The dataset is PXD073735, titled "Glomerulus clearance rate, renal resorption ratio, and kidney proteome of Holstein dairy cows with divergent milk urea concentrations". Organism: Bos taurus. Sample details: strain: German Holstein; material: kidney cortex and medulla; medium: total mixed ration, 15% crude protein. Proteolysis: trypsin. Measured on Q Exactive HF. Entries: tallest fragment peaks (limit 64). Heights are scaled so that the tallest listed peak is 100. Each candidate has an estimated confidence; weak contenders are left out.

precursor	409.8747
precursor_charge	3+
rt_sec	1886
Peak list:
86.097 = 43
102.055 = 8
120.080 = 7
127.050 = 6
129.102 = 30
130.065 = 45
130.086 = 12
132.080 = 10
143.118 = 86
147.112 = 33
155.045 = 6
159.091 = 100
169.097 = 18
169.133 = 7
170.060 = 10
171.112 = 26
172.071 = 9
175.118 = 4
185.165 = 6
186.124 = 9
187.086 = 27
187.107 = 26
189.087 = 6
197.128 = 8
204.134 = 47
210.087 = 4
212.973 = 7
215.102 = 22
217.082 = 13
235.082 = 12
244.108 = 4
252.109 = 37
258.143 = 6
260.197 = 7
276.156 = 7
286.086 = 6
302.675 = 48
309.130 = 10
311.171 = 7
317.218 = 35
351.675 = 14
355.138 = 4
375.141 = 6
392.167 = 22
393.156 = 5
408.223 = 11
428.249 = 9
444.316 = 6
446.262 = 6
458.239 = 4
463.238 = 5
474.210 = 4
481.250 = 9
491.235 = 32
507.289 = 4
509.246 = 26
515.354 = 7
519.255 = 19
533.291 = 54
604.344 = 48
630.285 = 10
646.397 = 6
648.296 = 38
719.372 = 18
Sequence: NHGTVWSEIGK (prob. 0.99)
Molecular formula: C54H82N16O17
Calculated monoisotopic mass: 1226.6044 Da
Species: Bos taurus
Neutral mass: 1226.602 Da
Order not shown by the fragments: N1-H2, T4-V5
Peak assignments: 159.091 [imm W]; 143.118 [internal-IG-CO]; 533.291 [y5]; 204.134 [y2]; 86.097 [imm L/I]; 252.109 [b2]; 317.218 [y3]; 147.112 [y1]; 491.235 [b5-H2O]; 129.102 [y1-H2O]; 187.107 [y2-NH3]; 171.112 [internal-IG]; 509.246 [b5]; 392.167 [b4-H2O]; 719.372 [y6]; 351.675 [y6-NH3++]; 217.082 [internal-SE]; 235.082 [b2-NH3]; 130.086 [y1-NH3]; 309.130 [b3]; 186.124 [y2-H2O]; 481.250 [a5]; 428.249 [y4-H2O]; 102.055 [imm E]; 446.262 [y4]; 189.087 [internal-SE-CO]; 258.143 [y5-H2O++]